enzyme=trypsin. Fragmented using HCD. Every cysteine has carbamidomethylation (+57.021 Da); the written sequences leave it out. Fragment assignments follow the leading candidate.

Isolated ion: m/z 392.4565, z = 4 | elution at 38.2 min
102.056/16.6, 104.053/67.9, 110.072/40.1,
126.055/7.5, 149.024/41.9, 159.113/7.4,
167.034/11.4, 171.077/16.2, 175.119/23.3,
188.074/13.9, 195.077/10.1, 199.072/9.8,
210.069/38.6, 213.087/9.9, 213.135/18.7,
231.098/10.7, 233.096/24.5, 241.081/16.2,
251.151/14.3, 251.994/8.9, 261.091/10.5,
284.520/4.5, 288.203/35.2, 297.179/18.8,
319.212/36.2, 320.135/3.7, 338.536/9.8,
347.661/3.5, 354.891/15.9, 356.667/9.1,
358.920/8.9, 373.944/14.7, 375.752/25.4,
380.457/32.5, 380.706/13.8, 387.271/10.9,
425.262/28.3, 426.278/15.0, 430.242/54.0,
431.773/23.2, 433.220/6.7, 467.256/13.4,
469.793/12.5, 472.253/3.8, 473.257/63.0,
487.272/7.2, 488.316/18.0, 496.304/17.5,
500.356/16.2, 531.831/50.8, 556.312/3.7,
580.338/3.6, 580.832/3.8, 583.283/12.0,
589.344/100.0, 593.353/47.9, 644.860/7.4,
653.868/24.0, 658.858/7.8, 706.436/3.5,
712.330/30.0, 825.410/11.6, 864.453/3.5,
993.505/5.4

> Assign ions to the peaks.
175.119: y_1+ +R
288.203: y_2+ +L
425.262: y_3+ +H
213.135: y_3++
496.304: y_4+ +A
593.353: y_5+ +P
297.179: y_5++
706.436: y_6+ +L
431.773: y_7++ +R
488.316: y_8++ +I
531.831: y_9++ +S
354.891: y_9+++
589.344: y_10++ +D
653.868: y_11++ +E
261.091: b_2+ +ME
580.338: y_10-H2O++
580.832: y_10-NH3++
644.860: y_11-H2O++
233.096: a_2+
251.151: int(HL)
472.253: int(DSIR)
102.056: Imm-E
104.053: Imm-M
110.072: Imm-H

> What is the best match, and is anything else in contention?
MEEDSIRLPAHLR - 99%

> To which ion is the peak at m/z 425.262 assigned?
m/z 425.262 is labelled y_3+, which refers to the last 3 residues (HLR), charge 1+.

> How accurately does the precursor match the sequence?
The error is -1.0 ppm relative to the theoretical m/z of 392.4569.